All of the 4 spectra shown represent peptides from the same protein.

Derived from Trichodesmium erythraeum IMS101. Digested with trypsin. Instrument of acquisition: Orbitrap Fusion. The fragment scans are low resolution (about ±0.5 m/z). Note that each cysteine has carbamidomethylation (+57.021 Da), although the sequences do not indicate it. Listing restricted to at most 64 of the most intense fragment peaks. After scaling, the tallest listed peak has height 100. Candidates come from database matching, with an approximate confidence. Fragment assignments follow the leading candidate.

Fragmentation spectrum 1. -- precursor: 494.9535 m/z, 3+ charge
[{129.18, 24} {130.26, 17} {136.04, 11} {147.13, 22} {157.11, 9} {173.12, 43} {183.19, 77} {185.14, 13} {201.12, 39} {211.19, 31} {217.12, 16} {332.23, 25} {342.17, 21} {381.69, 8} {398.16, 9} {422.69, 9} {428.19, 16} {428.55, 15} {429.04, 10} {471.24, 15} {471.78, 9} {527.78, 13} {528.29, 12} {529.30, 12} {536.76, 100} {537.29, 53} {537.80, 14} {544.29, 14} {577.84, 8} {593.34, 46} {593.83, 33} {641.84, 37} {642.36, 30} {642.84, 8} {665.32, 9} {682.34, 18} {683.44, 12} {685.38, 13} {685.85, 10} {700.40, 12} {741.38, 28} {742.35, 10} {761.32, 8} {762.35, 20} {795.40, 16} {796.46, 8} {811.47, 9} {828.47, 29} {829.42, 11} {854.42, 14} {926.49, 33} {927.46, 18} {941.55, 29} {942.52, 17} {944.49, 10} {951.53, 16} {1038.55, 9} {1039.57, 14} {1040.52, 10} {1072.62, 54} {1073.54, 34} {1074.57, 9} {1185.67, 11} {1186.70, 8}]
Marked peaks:
  536.76 y9^2
  183.19 b2-H2O
  1072.62 y9
  593.34 y10^2
  173.12 a2
  201.12 b2
  641.84 y11^2
  1073.54 y9 13C
  941.55 y8
  828.47 y7
  332.23 y3
  147.13 y1
  942.52 y8 13C
  471.24 y8^2
  428.55 y11^3
  544.29 y5
  685.38 y12^2
  700.40 y6
  1185.67 y10
  829.42 y7 13C
  811.47 y7-NH3
  1186.70 y10 13C
Interpretation: ISPIMIQRPDGKK, probability 99%

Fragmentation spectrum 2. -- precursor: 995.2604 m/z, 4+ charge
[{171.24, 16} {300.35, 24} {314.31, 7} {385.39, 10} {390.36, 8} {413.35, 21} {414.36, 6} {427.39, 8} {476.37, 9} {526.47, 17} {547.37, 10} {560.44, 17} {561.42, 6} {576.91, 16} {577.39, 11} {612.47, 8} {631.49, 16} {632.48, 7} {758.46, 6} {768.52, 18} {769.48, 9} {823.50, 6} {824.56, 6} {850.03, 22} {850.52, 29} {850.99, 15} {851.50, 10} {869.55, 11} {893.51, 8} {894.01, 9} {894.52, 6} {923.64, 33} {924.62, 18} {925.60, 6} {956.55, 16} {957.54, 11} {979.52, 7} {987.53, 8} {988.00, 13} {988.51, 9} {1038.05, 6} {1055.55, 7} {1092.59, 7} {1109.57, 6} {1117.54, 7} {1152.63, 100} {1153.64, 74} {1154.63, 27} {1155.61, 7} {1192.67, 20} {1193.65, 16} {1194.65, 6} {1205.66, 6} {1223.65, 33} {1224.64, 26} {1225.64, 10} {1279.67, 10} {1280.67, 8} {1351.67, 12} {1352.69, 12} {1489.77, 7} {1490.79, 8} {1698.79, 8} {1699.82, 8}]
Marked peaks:
  1152.63 y11
  1153.64 y11 13C
  923.64 b8
  1223.65 y12
  1224.64 y12 13C
  300.35 b3
  850.03 y16^2
  413.35 b4
  1192.67 b11
  768.52 y7
  924.62 b8 13C
  560.44 y5
  526.47 b5
  956.55 y9
  631.49 y6
  1193.65 b11 13C
  171.24 b2
  576.91 y11^2
  1351.67 y13
  1352.69 y13 13C
  869.55 y8
  957.54 y9 13C
  1279.67 b12
  769.48 y7 13C
  893.51 y17^2
  987.53 y19^2
  1280.67 b12 13C
  612.47 y12^2
  390.36 y3
  632.48 y6 13C
  1055.55 y10
  414.36 b4 13C
  1205.66 y12-H2O
  561.42 y5 13C
Interpretation: VAEIIIQRPGDSPIQQCVSTSPSYQAPVSTHAGINTR, probability 99%

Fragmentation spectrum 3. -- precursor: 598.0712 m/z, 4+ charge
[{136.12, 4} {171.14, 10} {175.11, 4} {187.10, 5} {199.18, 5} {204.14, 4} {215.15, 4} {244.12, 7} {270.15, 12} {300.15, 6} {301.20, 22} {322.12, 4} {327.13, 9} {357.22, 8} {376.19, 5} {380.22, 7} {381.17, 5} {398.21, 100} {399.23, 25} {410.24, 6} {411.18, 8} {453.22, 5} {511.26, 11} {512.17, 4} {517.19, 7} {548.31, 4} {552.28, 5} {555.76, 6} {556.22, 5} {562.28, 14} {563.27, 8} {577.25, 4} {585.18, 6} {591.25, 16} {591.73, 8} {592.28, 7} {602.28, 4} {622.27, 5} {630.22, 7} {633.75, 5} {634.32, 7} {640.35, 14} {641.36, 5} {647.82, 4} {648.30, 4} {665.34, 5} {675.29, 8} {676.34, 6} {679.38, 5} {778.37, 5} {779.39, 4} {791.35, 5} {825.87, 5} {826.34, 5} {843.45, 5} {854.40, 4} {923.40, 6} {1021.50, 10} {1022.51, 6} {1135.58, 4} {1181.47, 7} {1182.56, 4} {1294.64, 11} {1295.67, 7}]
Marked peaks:
  398.21 y4
  399.23 y4 13C
  301.20 y3
  591.25 b11^2
  640.35 y6
  511.26 y5
  1294.64 b12
  171.14 b2
  357.22 b4
  1181.47 b11
  630.22 b6
  517.19 b5
  380.22 y4-H2O
  1295.67 b12 13C
  300.15 b3
  555.76 b10^2
  641.36 y6 13C
  825.87 b15^2
  187.10 y2-NH3
  622.27 y6-H2O
  602.28 a6
  204.14 y2
  512.17 y5 13C
  854.40 y8
  1182.56 b11 13C
  647.82 b12^2
Interpretation: IGEGCIVMLHALIQDVEIPPGK, probability 99%

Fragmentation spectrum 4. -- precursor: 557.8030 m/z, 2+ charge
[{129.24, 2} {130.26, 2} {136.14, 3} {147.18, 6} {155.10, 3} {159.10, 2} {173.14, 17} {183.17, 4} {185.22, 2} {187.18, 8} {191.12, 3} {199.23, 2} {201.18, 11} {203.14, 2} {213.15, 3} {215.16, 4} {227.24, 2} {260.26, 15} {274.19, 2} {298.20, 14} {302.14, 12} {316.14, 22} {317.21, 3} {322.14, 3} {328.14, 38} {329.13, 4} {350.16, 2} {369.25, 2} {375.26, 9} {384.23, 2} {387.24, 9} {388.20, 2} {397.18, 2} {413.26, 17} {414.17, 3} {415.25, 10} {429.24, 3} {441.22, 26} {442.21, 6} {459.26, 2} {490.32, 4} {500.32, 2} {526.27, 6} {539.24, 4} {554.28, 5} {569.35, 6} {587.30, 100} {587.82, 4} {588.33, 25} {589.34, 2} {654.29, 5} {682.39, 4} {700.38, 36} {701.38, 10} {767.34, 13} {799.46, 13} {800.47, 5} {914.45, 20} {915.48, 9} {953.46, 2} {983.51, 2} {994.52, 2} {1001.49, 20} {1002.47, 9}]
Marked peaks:
  587.30 y5
  700.38 y6
  316.14 b3
  1001.49 y9
  914.45 y8
  173.14 a2
  260.26 y2
  298.20 b3-H2O
  799.46 y7
  201.18 b2
  701.38 y6 13C
  415.25 b4
  387.24 a4
  375.26 y3
  915.48 y8 13C
  1002.47 y9 13C
  569.35 y5-H2O
  147.18 y1
  800.47 y7 13C
  490.32 y4
  682.39 y6-H2O
  183.17 b2-H2O
  500.32 a5
  983.51 y9-H2O
  397.18 b4-H2O
Interpretation: LSDVLPDDIK, probability 99%

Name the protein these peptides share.
Carboxysome assembly protein CcmM (Tery_3849, Q10XY3).

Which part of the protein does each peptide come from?
IGEGCIVMLHALIQDVEIPPGK (129-150), LSDVLPDDIK (167-176), ISPIMIQRPDGKK (303-315), VAEIIIQRPGDSPIQQCVSTSPSYQAPVSTHAGINTR (423-459).

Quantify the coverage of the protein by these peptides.
The protein has 672 residues and they cover 82 of them (12%).